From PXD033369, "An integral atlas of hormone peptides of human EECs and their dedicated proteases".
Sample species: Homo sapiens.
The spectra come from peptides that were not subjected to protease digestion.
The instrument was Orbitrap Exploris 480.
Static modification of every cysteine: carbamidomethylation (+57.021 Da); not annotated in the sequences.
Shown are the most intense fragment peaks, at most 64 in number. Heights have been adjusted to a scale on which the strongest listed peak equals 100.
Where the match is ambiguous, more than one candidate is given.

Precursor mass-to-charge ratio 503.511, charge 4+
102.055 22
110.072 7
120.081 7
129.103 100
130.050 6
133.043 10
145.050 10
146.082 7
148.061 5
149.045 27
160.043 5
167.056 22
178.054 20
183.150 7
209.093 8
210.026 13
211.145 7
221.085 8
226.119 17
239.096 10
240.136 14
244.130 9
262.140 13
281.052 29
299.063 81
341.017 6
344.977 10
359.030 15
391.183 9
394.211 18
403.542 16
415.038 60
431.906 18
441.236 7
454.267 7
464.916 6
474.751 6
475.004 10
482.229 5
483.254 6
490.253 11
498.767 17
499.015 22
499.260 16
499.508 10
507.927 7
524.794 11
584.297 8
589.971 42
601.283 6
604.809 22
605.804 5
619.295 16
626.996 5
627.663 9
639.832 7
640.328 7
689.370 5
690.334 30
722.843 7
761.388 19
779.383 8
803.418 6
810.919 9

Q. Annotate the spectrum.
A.
262.140 → y2
391.183 → y3
490.253 → y4
619.295 → y5
690.334 → y6
803.418 → y7
482.229 → y8^2+
722.843 → y12^2+
779.383 → y13^2+
589.971 → y15^3+
474.751 → y16^4+
244.130 → b2
454.267 → b4
524.794 → b9^2+
604.809 → b10^2+
403.542 → b10^3+
441.236 → b11^3+
464.916 → b12^3+
761.388 → b13^2+
507.927 → b13^3+
810.919 → b14^2+
601.283 → y5-18
226.119 → b2-18
499.260 → precursor-17^4+
102.055 → Imm-E
110.072 → Imm-H
133.043 → Imm-C(cam)
475.004 → y16^4+ iso1
499.508 → precursor-17^4+ iso1

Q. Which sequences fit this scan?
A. DKPLLEKSHCIAEVEKD
Confidence in the match: firm